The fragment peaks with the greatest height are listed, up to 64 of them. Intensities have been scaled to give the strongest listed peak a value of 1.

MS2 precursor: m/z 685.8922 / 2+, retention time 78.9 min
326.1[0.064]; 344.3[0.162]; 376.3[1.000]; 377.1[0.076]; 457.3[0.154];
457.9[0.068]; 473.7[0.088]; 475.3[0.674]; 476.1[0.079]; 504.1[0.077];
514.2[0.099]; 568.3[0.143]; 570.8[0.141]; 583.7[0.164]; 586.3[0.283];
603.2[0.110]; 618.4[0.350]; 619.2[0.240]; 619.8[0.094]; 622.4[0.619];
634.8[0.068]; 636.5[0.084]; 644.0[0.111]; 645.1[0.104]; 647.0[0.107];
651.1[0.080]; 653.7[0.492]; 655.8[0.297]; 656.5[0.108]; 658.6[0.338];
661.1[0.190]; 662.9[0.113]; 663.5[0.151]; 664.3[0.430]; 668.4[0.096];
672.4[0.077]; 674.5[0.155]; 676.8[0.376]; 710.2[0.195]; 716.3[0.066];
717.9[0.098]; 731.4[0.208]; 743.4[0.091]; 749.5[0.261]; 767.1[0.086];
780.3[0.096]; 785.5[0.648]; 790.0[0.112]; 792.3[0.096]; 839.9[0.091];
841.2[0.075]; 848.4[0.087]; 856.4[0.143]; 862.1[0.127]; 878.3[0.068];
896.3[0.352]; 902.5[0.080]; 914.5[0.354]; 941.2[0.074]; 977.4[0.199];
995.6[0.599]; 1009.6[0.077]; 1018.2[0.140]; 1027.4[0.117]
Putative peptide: TELLEYFVK(+229.16), probability 0.99
PTMs: a TMT 6/10/11-plex tag on K9 | Elemental formula: C63[13C]4H104N11[15N]O18 | Calculated mass: 1369.7696 Da | Mass error: +0.2 ppm | Matched intensity: 49% | Source protein: E3 ubiquitin/ISG15 ligase TRIM25 (Trim25, Q61510) | Observed mass: 1369.770 Da | Order taken from the database: T1-L3
Identified fragments: b_3-H2O+ 326.1 | b_3+ 344.3 | y_1+ 376.3 | y_1+ 13C 377.1 | b_4+ 457.3 | y_5++ 457.9 | y_2+ 475.3 | b_5-H2O+ 568.3 | b_5+ 586.3 | y_3+ 622.4 | prec-H2O++ 676.8 | b_6-H2O+ 731.4 | y_4+ 785.5 | b_7-H2O+ 878.3 | b_7+ 896.3 | y_5+ 914.5 | b_8-H2O+ 977.4 | b_8+ 995.6 | y_6-H2O+ 1009.6

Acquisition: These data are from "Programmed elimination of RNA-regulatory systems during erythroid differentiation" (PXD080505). Organisms in this study: Homo sapiens and Mus musculus. The study asks how the CTLH (GID) ubiquitin ligase complex, directed by YPEL5, eliminates RNA-regulatory proteins during late erythropoiesis. These runs are the 12 basic reversed-phase fractions of one TMT-multiplexed proteomics experiment on sorted blood reticulocytes, apparently comparing mice deficient in UBE2H or MAEA (CTLH pathway components) with controls. Sample details: material: sorted blood reticulocytes; method: TMT multiplexed, SPS-MS3 with FAIMS; fraction: BPRP fraction 06. Peptides were produced with trypsin as the protease. Fragmentation technique: CID. Expect fragment mass errors of up to 0.5 m/z.